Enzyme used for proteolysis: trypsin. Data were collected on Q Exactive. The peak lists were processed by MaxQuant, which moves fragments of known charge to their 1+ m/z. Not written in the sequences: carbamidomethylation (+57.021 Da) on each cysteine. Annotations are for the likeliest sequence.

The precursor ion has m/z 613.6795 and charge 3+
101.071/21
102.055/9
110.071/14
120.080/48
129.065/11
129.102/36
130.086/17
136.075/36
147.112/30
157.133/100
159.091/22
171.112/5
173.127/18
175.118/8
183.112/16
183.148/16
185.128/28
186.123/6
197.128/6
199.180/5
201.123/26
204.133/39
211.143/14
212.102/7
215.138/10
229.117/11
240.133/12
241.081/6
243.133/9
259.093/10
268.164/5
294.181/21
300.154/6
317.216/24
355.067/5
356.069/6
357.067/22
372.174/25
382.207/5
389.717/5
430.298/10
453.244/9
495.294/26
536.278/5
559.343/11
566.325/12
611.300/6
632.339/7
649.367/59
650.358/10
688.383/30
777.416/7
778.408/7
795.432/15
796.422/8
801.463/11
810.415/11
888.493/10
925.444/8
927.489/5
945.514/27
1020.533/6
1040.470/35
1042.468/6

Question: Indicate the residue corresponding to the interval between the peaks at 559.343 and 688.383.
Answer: The distance between the peaks is 129.040, which fits the residue mass of glutamate (E), 129.043.

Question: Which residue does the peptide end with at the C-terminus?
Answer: Lysine, written K.

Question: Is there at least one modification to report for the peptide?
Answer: No modification to report.

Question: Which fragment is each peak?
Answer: 147.112 (y1), 204.133 (y2), 317.216 (y3), 430.298 (y4), 559.343 (y5), 688.383 (y6), 801.463 (y7), 888.493 (y8), 945.514 (y9), 211.143 (b2), 495.294 (b5), 566.325 (b6), 795.432 (b8), 129.102 (y1-H2O), 130.086 (y1-NH3), 186.123 (y2-H2O), 649.367 (b7-H2O), 650.358 (b7-NH3), 777.416 (b8-H2O), 778.408 (b8-NH3), 1020.533 (b11-H2O), 183.148 (a2), 268.164 (PLG internal), 372.174 (LEE internal), 382.207 (PLGN internal), 453.244 (PLGNA internal), 101.071 (immonium Q), 102.055 (immonium E)

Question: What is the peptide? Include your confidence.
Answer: LPLGNATQVGSLEELLGK
ID confidence: secure, 99%

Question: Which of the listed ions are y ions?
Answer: y1, y2, y3, y4, y5, y6, y7, y8 and y9.